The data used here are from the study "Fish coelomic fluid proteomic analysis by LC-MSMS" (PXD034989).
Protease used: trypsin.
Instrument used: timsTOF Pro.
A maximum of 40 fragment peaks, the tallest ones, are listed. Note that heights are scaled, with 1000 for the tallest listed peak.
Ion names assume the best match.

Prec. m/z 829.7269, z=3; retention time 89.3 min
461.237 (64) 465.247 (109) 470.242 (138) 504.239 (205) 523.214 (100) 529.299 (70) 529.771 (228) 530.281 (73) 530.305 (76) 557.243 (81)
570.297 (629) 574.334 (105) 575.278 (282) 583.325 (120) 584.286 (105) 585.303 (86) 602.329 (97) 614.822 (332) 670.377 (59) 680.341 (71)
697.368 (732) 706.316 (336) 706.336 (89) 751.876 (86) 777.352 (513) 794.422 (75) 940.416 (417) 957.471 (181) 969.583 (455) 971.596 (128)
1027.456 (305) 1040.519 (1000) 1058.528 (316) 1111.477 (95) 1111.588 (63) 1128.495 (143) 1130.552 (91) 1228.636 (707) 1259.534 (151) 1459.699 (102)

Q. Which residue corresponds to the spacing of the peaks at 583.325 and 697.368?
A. The observed gap, 114.043, agrees with the residue mass of asparagine (N), 114.043.

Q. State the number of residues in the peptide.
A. Residues: 22.

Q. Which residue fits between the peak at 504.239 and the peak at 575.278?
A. They sit 71.039 apart, and that matches alanine (A) (residue mass 71.037).

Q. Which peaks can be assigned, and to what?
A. 504.239 (y4), 575.278 (y5), 706.316 (y6), 777.352 (y7), 940.416 (y8), 1027.456 (y9), 1128.495 (y10), 1259.534 (y11), 470.242 (b4), 583.325 (b5), 697.368 (b6), 794.422 (b7), 1058.528 (b9), 1228.636 (b11), 1111.477 (y10-NH3), 680.341 (b6-NH3), 1040.519 (b9-H2O), 461.237 (internal PYTV), 584.286 (internal PQMIN)

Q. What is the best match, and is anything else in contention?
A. LPQMINPYTVAMTSYAMANENK
Probability correct: 0.98
Other possibilities: none close

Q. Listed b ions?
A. b4, b5, b6, b7, b9 and b11.

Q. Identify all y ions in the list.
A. y4, y5, y6, y7, y8, y9, y10 and y11.